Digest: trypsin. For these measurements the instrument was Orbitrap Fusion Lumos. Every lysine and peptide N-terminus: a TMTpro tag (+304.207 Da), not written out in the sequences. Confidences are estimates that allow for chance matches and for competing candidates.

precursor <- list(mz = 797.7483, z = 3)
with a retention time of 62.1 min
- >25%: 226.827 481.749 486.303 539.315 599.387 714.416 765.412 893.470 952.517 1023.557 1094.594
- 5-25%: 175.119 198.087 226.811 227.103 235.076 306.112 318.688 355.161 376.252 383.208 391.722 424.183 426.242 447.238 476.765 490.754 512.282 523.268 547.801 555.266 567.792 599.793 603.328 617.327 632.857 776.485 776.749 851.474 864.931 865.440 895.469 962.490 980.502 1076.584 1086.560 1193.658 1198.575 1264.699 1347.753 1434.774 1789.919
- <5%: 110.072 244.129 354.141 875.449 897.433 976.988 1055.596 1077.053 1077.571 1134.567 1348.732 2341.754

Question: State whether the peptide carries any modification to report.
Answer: Yes. To be listed: oxidation on M7.

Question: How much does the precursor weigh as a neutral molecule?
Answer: A neutral mass of 2390.223 Da follows from (m/z − 1.00728) × 3.

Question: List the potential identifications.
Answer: AYPEQSM[Oxidation]AVAATHDLPTLR
Posterior probability: 0.99
Next best: none in contention

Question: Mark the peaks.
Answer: H immonium (110.07), y1 (175.12), PE internal (227.10), SM[Oxidation] internal (235.08), AAT internal (244.13), SM[Oxidation]A internal (306.11), THD internal (354.14), PEQ internal (355.16), b1 (376.25), y7 2+ (426.24), y8 2+ (476.77), y4 (486.30), y9 2+ (512.28), b2 (539.32), y10 2+ (547.80), y5 (599.39), y12 2+ (632.86), y6 (714.42), b4 (765.41), y7 (851.47), b5 (893.47), y8 (952.52), b6-H2O (962.49), b6 (980.50), y9 (1023.56), y10-H2O (1076.58), y10-NH3 (1077.57), y10 (1094.59), y11 (1193.66), b8 (1198.58), y12 (1264.70), y14-CH4SO (1434.77)

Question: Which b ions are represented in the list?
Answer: b1, b2, b4, b5, b6 and b8.